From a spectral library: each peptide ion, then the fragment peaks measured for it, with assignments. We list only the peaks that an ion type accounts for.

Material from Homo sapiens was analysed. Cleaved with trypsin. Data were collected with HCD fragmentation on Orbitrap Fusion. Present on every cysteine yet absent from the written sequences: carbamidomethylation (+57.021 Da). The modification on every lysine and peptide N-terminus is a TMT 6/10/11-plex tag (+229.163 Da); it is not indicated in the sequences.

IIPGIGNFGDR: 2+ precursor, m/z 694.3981
<pre>
120.080 32 immonium F,
155.082 8 internal PG,
158.092 9 y1-NH3+,
175.119 57 y1+,
230.170 100 tag ion,
315.259 41 a1+,
330.140 4 y3-NH3+,
343.253 85 b1+,
428.344 9 a2+,
439.230 4 internal PGIGN,
456.338 41 b2+,
610.414 12 b4+,
665.303 6 y6+,
723.497 5 b5+,
835.400 7 y8+,
915.430 11 y9-NH3+,
932.457 66 y9+,
1045.542 24 y10+
</pre>
Confidence in the match: 99%

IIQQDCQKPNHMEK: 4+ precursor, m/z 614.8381
<pre>
133.042 11 immonium C(cam),
212.101 4 internal PN,
230.170 100 tag ion,
315.258 11 a1+,
343.253 30 b1+,
376.275 31 y1+,
387.211 13 y4++,
456.337 36 b2+,
484.249 5 y6-NH3++,
487.308 6 y2-H2O+,
505.318 44 y2+,
584.395 25 b3+,
636.355 43 y3+,
646.350 7 internal CQK,
712.455 6 b4+,
736.916 21 b8++,
773.414 11 y4+,
827.479 20 b5+,
842.464 13 b10++,
966.497 5 y6-H2O+,
984.508 15 y6+,
1115.566 6 b7+
</pre>
Confidence in the match: 99%

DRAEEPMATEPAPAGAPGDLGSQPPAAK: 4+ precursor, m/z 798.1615
<pre>
141.102 15 internal PA-CO,
155.081 5 internal PG,
169.097 20 internal PA,
195.112 4 internal PP,
198.124 4 internal QP-CO,
226.118 27 internal QP,
230.170 15 tag ion,
266.149 4 internal PAP,
270.108 49 internal PGD,
297.155 16 internal APAG,
308.204 32 y4++,
337.186 6 internal PAPA,
356.730 63 y5++,
376.275 18 y1+,
383.192 10 internal PGDL,
394.209 6 internal QPPA,
440.213 8 internal PGDLG,
447.312 24 y2+,
465.244 5 internal PAPAGA,
518.348 25 y3+,
527.247 4 internal PGDLGS,
529.758 4 b7++,
565.277 7 b8++,
606.793 6 b9-H2O++,
615.401 58 y4+,
615.800 10 b9++,
671.318 8 b10-H2O++,
680.323 40 b10++,
712.454 100 y5+,
728.849 16 b11++,
755.365 7 b12-H2O++,
764.367 42 b12++,
813.395 4 b5-NH3+,
823.490 6 y6-NH3+,
830.418 12 b5+,
848.417 9 b14++,
876.923 20 b15++,
912.442 15 b16++,
984.566 4 y8+,
1046.998 5 b19++,
1058.511 5 b7+,
1129.547 7 b8+,
1230.592 4 b9+,
1331.643 10 a10+,
1359.636 25 b10+,
1499.734 14 a12+,
1527.728 18 b12+,
1795.881 7 a16+,
1823.871 5 b16+
</pre>
Confidence in the match: 99%